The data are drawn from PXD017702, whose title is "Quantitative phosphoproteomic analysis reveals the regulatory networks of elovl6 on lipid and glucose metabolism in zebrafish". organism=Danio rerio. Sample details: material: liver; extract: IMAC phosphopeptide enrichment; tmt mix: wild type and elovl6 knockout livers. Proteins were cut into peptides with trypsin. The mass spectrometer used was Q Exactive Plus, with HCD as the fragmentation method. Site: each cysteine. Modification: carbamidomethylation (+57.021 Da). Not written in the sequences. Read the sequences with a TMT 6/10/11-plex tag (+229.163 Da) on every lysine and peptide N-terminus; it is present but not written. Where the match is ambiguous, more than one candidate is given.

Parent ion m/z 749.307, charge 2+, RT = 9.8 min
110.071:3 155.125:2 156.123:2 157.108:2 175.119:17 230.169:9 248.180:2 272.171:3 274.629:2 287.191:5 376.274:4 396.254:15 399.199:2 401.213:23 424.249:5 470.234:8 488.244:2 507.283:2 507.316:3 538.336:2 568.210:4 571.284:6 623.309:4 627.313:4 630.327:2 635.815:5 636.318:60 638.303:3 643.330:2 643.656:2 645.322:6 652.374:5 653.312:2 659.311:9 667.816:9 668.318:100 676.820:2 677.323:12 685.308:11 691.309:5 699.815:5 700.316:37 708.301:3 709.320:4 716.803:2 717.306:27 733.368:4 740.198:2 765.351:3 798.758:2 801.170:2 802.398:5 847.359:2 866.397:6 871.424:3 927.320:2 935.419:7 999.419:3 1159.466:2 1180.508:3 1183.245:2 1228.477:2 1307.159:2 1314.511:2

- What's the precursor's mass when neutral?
  1496.599 Da [(m/z − 1.00728) × 2].

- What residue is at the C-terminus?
  That is arginine (R).

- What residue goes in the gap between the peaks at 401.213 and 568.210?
  Gap: 166.997 | Match: serine (S) with phosphorylation | Residue mass: 166.998

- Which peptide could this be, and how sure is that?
  #1 GHM[Oxidation]PM[Oxidation]DS[Phospho]PER [99%]

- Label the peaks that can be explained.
  175.119,y1
401.213,y3
568.210,y4
927.320,y7
287.191,b1
424.249,b2
571.284,b3
157.108,y1-H2O
470.234,y4-H3PO4
507.283,b3-CH4SO
866.397,b6-CH4SO
999.419,b7-H3PO4
396.254,a2
700.316,precursor-H3PO4^2+
717.306,precursor-CH4SO^2+
110.071,imm H
230.169,whole tag

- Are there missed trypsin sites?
  Zero missed sites.

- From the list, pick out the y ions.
  y1, y3, y4 and y7.